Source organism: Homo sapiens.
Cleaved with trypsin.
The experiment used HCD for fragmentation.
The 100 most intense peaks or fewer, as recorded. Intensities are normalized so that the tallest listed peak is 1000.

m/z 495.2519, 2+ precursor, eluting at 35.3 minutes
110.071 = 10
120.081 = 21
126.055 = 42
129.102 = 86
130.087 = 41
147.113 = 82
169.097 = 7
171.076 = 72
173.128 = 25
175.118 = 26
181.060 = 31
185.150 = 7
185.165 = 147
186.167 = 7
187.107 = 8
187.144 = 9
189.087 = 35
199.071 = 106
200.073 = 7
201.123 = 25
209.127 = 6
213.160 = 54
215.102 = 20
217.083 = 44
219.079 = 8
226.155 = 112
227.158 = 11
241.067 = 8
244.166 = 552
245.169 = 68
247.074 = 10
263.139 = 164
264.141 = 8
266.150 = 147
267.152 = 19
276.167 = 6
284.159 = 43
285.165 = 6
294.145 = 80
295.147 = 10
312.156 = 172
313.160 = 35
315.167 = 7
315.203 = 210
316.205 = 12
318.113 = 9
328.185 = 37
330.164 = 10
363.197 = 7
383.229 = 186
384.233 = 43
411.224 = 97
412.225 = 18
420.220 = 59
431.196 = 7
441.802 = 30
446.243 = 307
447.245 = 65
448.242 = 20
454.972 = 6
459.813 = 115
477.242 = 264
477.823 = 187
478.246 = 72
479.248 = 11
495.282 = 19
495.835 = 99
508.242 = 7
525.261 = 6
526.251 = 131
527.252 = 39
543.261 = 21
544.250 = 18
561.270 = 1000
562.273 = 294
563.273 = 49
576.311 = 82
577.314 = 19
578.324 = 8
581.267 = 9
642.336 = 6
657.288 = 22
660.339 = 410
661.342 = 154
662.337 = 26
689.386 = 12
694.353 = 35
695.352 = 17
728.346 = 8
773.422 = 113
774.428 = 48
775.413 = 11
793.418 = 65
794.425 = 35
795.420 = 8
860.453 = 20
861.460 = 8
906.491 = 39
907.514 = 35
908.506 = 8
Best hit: Q(deam)SLVDMAPK (prob. 99%)
Modified residues: deamidation on Q1
Elemental formula: C42H72N10O15S
Theoretical neutral mass: 988.4899 Da
Source protein: DNA-directed RNA polymerases I, II, and III subunit RPABC1 (POLR2E, P19388)
Location: 116-124
Measured neutral mass: 988.489 Da
Stretches of unproven order: none
Explained peaks:
ion	m/z
y(1)-H2O	129.102
y(1)-NH3	130.087
y(1)	147.113
int(AP)	169.097
int(SL-CO)	173.128
int(LV-CO)	185.165
int(LV-CO) iso1	186.167
int(VD-CO)	187.107
a(2)	189.087
b(2)-H2O	199.071
b(2)-H2O iso1	200.073
int(SL)	201.123
int(LV)	213.160
int(VD)	215.102
b(2)	217.083
int(DM-CO)	219.079
y(2)-H2O	226.155
y(2)-H2O iso1	227.158
y(2)	244.166
y(2) iso1	245.169
int(DM)	247.074
b(3)-H2O	312.156
b(3)-H2O iso1	313.160
y(3)	315.203
y(3) iso1	316.205
int(DMA)	318.113
int(LVD)	328.185
b(3)	330.164
b(4)-H2O	411.224
b(4)-H2O iso1	412.225
y(4)	446.243
y(4) iso1	447.245
b(5)-H2O	526.251
b(5)-H2O iso1	527.252
y(5)-H2O	543.261
y(5)	561.270
y(5) iso1	562.273
y(5) iso2	563.273
b(6)-H2O	657.288
y(6)	660.339
y(6) iso1	661.342
y(7)	773.422
y(7) iso1	774.428
y(8)	860.453
y(8) iso1	861.460